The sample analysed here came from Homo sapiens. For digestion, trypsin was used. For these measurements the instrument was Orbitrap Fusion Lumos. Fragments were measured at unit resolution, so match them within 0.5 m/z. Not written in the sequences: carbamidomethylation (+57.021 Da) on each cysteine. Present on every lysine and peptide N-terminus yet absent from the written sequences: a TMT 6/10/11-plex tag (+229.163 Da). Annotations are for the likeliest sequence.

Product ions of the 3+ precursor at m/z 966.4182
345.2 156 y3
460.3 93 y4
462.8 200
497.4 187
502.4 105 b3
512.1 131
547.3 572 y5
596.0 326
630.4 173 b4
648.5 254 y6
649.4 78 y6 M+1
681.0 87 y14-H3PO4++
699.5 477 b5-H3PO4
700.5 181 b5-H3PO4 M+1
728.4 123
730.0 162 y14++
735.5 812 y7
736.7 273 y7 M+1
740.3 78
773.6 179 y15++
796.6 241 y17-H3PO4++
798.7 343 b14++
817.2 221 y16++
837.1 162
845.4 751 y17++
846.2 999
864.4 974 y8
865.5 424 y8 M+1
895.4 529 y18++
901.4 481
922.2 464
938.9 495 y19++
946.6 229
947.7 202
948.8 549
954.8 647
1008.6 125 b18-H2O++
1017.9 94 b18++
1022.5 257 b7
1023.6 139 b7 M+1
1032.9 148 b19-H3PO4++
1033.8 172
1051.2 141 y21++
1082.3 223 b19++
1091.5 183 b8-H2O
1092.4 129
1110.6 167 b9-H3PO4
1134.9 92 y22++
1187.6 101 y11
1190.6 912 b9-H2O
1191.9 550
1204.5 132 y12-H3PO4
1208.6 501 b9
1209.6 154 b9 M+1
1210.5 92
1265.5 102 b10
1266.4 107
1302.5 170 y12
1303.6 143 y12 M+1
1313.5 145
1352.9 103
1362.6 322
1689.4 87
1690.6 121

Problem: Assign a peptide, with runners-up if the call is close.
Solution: SANQS[Phospho]PQSVGSSGVDS[Phospho]GVESTSDGLR
Confidence: 0.90